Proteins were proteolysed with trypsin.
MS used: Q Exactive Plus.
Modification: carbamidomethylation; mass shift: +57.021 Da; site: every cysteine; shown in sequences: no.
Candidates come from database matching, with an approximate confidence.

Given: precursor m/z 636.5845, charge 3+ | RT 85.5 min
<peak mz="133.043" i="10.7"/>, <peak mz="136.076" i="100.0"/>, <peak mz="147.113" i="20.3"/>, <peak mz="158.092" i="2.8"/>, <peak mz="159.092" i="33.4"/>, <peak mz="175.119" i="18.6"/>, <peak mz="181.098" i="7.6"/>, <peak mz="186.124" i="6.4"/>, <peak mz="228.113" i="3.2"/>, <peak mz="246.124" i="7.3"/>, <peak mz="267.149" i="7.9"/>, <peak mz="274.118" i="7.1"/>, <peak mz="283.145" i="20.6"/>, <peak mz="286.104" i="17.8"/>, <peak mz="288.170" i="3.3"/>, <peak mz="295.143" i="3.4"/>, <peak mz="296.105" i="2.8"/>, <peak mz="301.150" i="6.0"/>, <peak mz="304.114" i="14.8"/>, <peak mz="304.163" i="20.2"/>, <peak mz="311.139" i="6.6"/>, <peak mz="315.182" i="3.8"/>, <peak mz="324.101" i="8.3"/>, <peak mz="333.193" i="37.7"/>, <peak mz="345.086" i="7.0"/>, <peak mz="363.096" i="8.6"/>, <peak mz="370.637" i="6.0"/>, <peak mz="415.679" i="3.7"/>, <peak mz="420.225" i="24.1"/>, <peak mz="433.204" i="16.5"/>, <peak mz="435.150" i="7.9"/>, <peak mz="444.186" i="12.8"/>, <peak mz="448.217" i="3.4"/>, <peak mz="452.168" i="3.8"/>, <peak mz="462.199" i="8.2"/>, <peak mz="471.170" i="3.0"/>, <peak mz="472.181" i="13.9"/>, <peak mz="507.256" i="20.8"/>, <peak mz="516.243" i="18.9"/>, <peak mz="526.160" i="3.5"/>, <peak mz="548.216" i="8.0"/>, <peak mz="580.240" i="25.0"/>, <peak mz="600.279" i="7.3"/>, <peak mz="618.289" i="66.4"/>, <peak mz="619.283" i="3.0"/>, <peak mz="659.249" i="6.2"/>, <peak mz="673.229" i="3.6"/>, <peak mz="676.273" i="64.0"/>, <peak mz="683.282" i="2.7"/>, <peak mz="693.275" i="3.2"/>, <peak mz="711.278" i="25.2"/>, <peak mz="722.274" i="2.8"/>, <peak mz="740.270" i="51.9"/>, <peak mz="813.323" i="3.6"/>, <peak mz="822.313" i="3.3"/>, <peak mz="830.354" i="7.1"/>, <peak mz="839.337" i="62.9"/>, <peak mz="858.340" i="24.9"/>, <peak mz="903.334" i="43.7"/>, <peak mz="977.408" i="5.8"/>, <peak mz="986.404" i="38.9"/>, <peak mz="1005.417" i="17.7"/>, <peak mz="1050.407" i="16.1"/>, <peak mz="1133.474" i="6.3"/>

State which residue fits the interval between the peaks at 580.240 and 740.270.
The two peaks differ by 160.030; this matches cysteine (C) with carbamidomethylation, residue mass 160.031.

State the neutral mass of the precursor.
In daltons, 1906.732, from (m/z − 1.00728) × 3.

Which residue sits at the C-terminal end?
Arginine, i.e. R.

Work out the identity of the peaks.
y1 (175.119) | y2 (304.163) | y3 (433.204) | y4 (580.240) | y5 (740.270) | y5^2 (370.637) | y6 (903.334) | y6^2 (452.168) | y7 (1050.407) | b2 (186.124) | b3 (301.150) | b5 (548.216) | b6 (711.278) | b7 (858.340) | b8 (1005.417) | y1-NH3 (158.092) | y4-CH4SO (516.243) | y5-CH4SO (676.273) | y6-CH4SO (839.337) | y7-CH4SO (986.404) | y8-CH4SO (1133.474) | b3-H2O (283.145) | b6-H2O (693.275) | a6 (683.282) | a7 (830.354) | internal FF-CO (267.149) | internal FF (295.143) | internal CY-CO (296.105) | internal YF (311.139) | internal CY (324.101) | internal DSC-H2O (345.086) | internal DSC (363.096) | internal CYF (471.170) | internal DSCY (526.160) | Imm-C(cam) (133.043) | Imm-Y (136.076)

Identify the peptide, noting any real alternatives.
GKDSCYFFYCM[+15.9949]EER [0.99]

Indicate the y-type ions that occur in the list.
y1, y2, y3, y4, y5, y6 and y7.

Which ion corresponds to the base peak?
For m/z 136.076, the assignment is Imm-Y: the immonium ion of tyrosine.

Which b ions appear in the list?
b2, b3, b5, b6, b7 and b8.